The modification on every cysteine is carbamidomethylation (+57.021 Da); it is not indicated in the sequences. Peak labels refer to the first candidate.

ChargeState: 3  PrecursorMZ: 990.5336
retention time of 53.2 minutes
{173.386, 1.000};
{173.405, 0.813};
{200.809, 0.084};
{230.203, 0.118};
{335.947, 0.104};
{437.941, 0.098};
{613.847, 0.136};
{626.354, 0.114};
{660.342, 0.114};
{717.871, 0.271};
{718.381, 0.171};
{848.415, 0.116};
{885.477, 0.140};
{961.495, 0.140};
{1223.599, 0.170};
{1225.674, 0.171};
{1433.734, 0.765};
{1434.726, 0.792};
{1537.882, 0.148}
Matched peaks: 626.35 b7, 660.34 y6, 848.42 y8, 961.50 y9, 1223.60 y11, 1225.67 b14, 1433.73 y13, 1434.73 y13 isotope
Assignment: VGEGAVIGAGTIVTPTIPIFDLSTGEELGR
Match probability: 0.60
Neutral mass: 2968.579 Da

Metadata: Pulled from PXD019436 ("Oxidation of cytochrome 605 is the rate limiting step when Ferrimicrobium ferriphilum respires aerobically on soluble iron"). The sample was prepared from Ferrimicrobium acidiphilum DSM 19497. Proteins were subjected to digestion with trypsin. Instrument: Orbitrap Fusion, HCD.